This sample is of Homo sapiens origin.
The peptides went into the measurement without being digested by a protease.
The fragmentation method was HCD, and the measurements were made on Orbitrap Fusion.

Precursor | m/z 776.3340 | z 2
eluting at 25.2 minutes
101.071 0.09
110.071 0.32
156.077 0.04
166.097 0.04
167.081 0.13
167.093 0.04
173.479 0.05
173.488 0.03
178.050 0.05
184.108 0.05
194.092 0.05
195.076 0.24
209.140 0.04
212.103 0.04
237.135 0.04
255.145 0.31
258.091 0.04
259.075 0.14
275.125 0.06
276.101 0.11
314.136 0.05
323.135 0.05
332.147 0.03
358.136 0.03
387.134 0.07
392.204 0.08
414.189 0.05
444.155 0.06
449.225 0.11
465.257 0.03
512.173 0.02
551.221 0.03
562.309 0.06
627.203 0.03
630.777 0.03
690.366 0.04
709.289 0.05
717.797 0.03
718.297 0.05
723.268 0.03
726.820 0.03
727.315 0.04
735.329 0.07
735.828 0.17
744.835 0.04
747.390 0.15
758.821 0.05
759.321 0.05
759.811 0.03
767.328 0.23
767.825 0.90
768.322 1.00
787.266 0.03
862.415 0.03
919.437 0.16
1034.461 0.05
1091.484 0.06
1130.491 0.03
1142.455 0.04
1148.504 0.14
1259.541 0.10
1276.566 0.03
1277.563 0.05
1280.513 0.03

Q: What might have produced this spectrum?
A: QM[Oxidation]QGGDGDGGALGHHV (very strong)

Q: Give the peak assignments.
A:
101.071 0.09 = a1+
110.071 0.32 = H immonium
156.077 0.04 = ?
166.097 0.04 = ?
167.081 0.13 = ?
167.093 0.04 = ?
173.479 0.05 = ?
173.488 0.03 = ?
178.050 0.05 = ?
184.108 0.05 = ?
194.092 0.05 = ?
195.076 0.24 = ?
209.140 0.04 = ?
212.103 0.04 = b2-CH4SO+
237.135 0.04 = y2-H2O+
255.145 0.31 = y2+
258.091 0.04 = b2-H2O+
259.075 0.14 = b2-NH3+
275.125 0.06 = internal HH
276.101 0.11 = b2+
314.136 0.05 = ?
323.135 0.05 = ?
332.147 0.03 = internal GHH
358.136 0.03 = internal QGGD
387.134 0.07 = b3-NH3+
392.204 0.08 = y3+
414.189 0.05 = ?
444.155 0.06 = b4-NH3+
449.225 0.11 = y4+
465.257 0.03 = ?
512.173 0.02 = ?
551.221 0.03 = ?
562.309 0.06 = y5+
627.203 0.03 = ?
630.777 0.03 = ?
690.366 0.04 = y7+
709.289 0.05 = ?
717.797 0.03 = b15++
718.297 0.05 = b15++ iso1
723.268 0.03 = ?
726.820 0.03 = ?
727.315 0.04 = ?
735.329 0.07 = ?
735.828 0.17 = ?
744.835 0.04 = ?
747.390 0.15 = y8+
758.821 0.05 = ?
759.321 0.05 = ?
759.811 0.03 = ?
767.328 0.23 = p-H2O++
767.825 0.90 = p-NH3++
768.322 1.00 = p-NH3++ iso1
787.266 0.03 = b8-H2O+
862.415 0.03 = y9+
919.437 0.16 = y10+
1034.461 0.05 = y11+
1091.484 0.06 = y12+
1130.491 0.03 = y13-H2O+
1142.455 0.04 = b13-H2O+
1148.504 0.14 = y13+
1259.541 0.10 = y14-NH3+
1276.566 0.03 = y14+
1277.563 0.05 = y14+ iso1
1280.513 0.03 = ?

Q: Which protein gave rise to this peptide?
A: Septin-2 (SEPTIN2, Q15019), residues 346 to 361.